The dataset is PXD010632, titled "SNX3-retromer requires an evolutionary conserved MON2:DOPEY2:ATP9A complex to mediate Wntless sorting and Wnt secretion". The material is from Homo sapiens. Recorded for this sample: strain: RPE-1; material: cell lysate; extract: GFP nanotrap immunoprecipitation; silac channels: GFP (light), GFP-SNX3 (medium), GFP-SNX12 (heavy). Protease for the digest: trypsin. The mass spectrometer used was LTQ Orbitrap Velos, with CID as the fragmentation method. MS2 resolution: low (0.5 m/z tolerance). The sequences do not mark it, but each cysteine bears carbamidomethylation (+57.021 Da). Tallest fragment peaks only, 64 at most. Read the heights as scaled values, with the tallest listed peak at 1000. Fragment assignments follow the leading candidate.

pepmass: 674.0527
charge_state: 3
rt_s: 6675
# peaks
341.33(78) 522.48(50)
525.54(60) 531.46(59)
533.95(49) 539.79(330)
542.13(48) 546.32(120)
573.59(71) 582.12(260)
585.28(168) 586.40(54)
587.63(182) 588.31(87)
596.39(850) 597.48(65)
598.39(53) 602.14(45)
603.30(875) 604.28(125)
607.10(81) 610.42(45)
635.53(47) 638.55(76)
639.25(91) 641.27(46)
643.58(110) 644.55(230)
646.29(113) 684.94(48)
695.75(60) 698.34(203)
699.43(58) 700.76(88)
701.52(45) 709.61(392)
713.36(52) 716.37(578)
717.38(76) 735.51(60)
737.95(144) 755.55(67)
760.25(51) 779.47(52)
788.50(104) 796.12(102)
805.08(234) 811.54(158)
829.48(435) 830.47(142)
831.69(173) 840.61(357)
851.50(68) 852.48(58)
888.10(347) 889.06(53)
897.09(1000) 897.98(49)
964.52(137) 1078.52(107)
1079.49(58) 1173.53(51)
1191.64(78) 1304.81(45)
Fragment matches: b3 341.33, b9++ 539.79, y4 546.32, y5-H2O 585.28, y5-H2O 13C 586.40, b10++ 596.39, y5 603.30, y5 13C 604.28, y6-H2O 698.34, b12++ 709.61, y6 716.37, y6 13C 717.38, b13++ 737.95, b14-H2O++ 779.47, b14++ 788.50, y13-H2O++ 796.12, y13++ 805.08, y7-H2O 811.54, y7 829.48, y7 13C 830.47, y14-H2O++ 831.69, y14++ 840.61, y15-H2O++ 888.10, y15++ 897.09, b8 964.52, b9 1078.52, b9 13C 1079.49, b10 1191.64, b11 1304.81
Top candidate: NILAFR[Label:13C(6)]DQNILLGTTYR[Label:13C(6)]
Chance of being right: 0.99
Also possible: none
PTMs: a heavy SILAC label on R6 and a heavy SILAC label on R17
Error: +2.9 ppm
Backbone bonds with an ion: 10 of 16
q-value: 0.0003
Protein match: DNA-dependent protein kinase catalytic subunit (PRKDC, P78527)
Position in protein: 3319-3335
Observed mass: 2019.136 Da
Order not fixed by the main ion series: N1-I2, F5-Q8, T15-R17